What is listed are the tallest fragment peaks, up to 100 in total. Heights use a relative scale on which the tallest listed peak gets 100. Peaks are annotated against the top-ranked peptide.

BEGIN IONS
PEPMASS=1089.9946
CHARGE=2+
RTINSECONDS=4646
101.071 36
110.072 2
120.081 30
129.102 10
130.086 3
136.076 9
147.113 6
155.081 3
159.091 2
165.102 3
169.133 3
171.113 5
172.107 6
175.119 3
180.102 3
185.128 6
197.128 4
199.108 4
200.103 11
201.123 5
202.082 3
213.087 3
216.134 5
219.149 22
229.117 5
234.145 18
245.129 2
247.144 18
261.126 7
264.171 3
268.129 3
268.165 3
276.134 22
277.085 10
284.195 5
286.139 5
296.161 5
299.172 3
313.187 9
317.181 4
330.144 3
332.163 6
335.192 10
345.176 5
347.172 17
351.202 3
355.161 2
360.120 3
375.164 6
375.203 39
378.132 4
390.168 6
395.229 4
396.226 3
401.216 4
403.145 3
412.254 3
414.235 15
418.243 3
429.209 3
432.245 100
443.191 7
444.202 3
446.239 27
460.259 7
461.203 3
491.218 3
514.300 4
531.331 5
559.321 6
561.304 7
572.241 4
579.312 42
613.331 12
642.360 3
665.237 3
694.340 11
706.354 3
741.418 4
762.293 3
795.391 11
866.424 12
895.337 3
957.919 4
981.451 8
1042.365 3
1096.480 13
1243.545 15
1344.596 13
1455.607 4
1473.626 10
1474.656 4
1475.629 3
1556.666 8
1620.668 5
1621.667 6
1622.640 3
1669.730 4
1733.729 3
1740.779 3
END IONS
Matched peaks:
- 147.113: y1 +K
- 234.145: y2 +S
- 335.192: y3 +T
- 432.245: y4 +P
- 579.312: y5 +F
- 694.340: y6 +D
- 795.391: y7 +T
- 866.424: y8 +A
- 981.451: y9 +D
- 1096.480: y10 +D
- 1243.545: y11 +F
- 1344.596: y12 +T
- 1473.626: y13 +E
- 1620.668: y14 +M[Oxidation]
- 247.144: b2 +VF
- 375.203: b3 +Q
- 446.239: b4 +A
- 559.321: b5 +L
- 706.354: b6 +M[Oxidation]
- 129.102: y1-H2O
- 130.086: y1-NH3
- 216.134: y2-H2O
- 317.181: y3-H2O
- 414.235: y4-H2O
- 561.304: y5-H2O
- 1556.666: y14-CH4SO
- 957.919: y17-H2O^2+
- 429.209: b4-NH3
- 642.360: b6-CH4SO
- 219.149: a2
- 418.243: a4
- 531.331: a5
- 171.113: internal PT-CO
- 172.107: internal QA-CO
- 185.128: internal AL
- 199.108: internal PT
- 200.103: internal QA
- 245.129: internal FP
- 261.126: internal LM[Oxidation]
- 268.129: internal PTS-H2O
- 276.134: internal FQ
- 277.085: internal M[Oxidation]E
- 286.139: internal PTS
- 313.187: internal QAL
- 332.163: internal ALM[Oxidation]
- 347.172: internal FQA
- 360.120: internal M[Oxidation]ET-H2O
- 378.132: internal M[Oxidation]ET
- 390.168: internal LM[Oxidation]E
- 403.145: internal DDAT
- 461.203: internal ALM[Oxidation]E
- 491.218: internal LM[Oxidation]ET
- 101.071: immonium Q
- 120.081: immonium F
- 1621.667: y14 M+1
Top candidate: VFQALM[Oxidation]ETFDDATDFPTSK - firm
Mods: oxidation on M6 | Theoretical neutral mass: 2177.9827 Da | Error: -3.7 ppm | Share of listed intensity explained: 79% | Cleavages seen: 17 of 18 | Source protein: Transcription factor (stwl, Q24156) | Position in protein: 631-649 | Taxon: Drosophila melanogaster | Measured neutral mass: 2177.975 Da

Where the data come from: Organism: Drosophila melanogaster. Proteolysis was carried out with trypsin. Data were collected with HCD fragmentation on Q Exactive.